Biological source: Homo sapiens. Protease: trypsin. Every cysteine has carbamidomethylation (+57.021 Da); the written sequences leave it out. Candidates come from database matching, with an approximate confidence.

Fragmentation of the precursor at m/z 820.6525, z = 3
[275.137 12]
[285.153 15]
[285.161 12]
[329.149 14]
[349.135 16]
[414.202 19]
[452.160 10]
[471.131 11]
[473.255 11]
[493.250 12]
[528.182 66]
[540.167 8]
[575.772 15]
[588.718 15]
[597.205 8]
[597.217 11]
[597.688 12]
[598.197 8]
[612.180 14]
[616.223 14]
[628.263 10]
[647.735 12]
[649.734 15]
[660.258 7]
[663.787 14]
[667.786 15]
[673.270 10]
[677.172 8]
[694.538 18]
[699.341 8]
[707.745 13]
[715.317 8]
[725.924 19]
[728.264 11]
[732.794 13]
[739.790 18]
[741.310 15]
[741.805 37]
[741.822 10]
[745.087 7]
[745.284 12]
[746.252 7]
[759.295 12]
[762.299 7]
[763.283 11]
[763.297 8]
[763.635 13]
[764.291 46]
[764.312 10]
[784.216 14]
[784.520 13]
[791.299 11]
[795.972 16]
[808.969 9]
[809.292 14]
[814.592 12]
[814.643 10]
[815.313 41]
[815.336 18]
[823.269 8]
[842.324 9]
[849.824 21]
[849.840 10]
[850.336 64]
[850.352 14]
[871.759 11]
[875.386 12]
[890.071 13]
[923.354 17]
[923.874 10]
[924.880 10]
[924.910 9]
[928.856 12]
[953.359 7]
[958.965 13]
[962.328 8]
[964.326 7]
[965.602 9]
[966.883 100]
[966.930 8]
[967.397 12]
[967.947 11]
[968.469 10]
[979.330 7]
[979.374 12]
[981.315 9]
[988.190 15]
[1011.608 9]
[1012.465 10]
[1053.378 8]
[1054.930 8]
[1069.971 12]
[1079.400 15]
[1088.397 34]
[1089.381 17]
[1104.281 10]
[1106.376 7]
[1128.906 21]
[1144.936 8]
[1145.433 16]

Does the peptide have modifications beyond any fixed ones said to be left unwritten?
Yes, specifically phosphorylation on Y4 and phosphorylation on Y11.

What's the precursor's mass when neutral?
2458.936 Da, where the mass equals 3 times (m/z − 1.00728).

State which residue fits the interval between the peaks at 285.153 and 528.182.
That is a gap of 243.029, so it matches tyrosine (Y) with phosphorylation (residue mass 243.030).

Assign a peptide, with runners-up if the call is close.
GNLY(+79.97)SFGCPEY(+79.97)GQLGHNSDGK
Probability: 99%
Lower-ranked matches: none in contention

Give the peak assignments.
b3 = 285.153, y6^2+ = 329.149, y8^2+ = 414.202, int SFGC = 452.160, b4 = 528.182, b5-H2O = 597.205, b5-NH3 = 598.197, y11^2+ = 628.263, y13-NH3^2+ = 732.794, y13^2+ = 741.310, b6 = 762.299, precursor-H2O^3+ = 814.643, y15^2+ = 849.840, y16^2+ = 923.354, b8-NH3 = 962.328, y17^2+ = 966.883, b8 = 979.330, y10 = 1012.465, y18-H2O^2+ = 1079.400, y18^2+ = 1088.397, b19^2+ = 1128.906, y19^2+ = 1144.936, y19^2+ iso1 = 1145.433

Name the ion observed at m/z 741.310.
The peak at m/z 741.310 is y13^2+: the last 13 residues (PEYGQLGHNSDGK), charge 2+.

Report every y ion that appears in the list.
y6, y8, y10, y11, y13, y15, y16, y17, y18 and y19.

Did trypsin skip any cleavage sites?
Zero.

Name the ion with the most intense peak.
At m/z 966.883 the ion is y17^2+, which denotes the last 17 residues (SFGCPEYGQLGHNSDGK), charge 2+.